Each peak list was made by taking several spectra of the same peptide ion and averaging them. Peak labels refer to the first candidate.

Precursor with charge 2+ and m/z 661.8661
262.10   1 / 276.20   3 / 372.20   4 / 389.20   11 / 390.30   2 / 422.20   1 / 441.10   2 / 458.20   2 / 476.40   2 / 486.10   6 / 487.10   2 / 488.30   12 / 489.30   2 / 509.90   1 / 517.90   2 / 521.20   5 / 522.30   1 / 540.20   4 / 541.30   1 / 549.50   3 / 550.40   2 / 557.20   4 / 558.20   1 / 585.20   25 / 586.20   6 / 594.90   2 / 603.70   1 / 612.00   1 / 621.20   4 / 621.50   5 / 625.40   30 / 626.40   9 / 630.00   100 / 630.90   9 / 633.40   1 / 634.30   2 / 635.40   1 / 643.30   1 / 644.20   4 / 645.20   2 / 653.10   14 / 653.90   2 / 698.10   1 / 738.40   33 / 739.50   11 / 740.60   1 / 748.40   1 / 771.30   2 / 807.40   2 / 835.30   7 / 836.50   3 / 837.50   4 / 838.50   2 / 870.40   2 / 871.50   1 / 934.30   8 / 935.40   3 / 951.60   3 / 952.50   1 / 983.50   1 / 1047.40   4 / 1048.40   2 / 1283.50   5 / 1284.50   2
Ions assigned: 276.20: y2+ +TR, 389.20: y3+ +I, 488.30: y4+ +V, 625.40: y5+ +H, 738.40: y6+ +L, 837.50: y7+ +V, 951.60: y8+ +N, 476.40: y8++, 486.10: b4+, 585.20: b5+ +V, 835.30: b7+ +LH, 934.30: b8+ +V, 1047.40: b9+ +I, 458.20: a4+, 557.20: a5+, 653.10: parent-H2O++, 390.30: y3+ iso1, 487.10: b4+ iso1, 489.30: y4+ iso1, 586.20: b5+ iso1, 626.40: y5+ iso1, 739.50: y6+ iso1, 838.50: y7+ iso1, 935.40: b8+ iso1, 952.50: y8+ iso1, 1048.40: b9+ iso1
Proposed peptide: Q[Gln->pyro-Glu]LM[Oxidation]NVLHVITR - 0.99
PTMs: cyclisation to pyroglutamate on Q1 and oxidation on M3 | Molecular formula: C58H99N17O16S | Bonds covered: 7 of 10 | Protein match: Glycogen phosphorylase (glgP, P0AC86) | Species: Escherichia coli | Stretches of unproven order: Q1-M3, T10-R11

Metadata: The sample analysed here came from Escherichia coli. The fragments were produced by CID. Expect fragment mass errors of up to 0.5 m/z.